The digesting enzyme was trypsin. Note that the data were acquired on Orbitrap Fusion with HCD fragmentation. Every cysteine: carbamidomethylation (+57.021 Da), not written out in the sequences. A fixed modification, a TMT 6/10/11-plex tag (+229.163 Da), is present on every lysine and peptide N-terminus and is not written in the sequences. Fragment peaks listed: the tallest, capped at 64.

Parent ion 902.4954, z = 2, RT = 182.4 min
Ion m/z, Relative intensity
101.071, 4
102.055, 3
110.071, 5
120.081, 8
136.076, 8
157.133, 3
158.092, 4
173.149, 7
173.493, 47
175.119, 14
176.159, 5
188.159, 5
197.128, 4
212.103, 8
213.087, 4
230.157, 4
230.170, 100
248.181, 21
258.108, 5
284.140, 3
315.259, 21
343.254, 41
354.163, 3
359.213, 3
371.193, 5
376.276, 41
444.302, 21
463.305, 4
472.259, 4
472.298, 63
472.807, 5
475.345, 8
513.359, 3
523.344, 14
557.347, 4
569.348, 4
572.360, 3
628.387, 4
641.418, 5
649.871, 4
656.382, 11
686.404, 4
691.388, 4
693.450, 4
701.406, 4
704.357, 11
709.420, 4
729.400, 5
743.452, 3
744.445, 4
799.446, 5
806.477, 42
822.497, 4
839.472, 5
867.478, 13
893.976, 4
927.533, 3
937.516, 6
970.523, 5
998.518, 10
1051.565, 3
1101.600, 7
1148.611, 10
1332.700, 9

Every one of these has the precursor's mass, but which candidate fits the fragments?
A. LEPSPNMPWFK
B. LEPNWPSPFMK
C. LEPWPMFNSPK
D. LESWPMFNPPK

A fits best.

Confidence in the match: very strong
Fragment annotation:
whole tag	230.17
b2	472.30
y4	806.48
b1	343.25
y1	376.28
a2	444.30
a1	315.26
y2	523.34
b6	867.48
b4	656.38
b7	998.52
y7	1148.61
y9	1332.70
int PN	212.10
immonium F	120.08
y5	937.52
a7	970.52
y3	709.42
p-NH3++	893.98
b3	569.35
a4	628.39
y6	1051.57
int PW	284.14
immonium E	102.06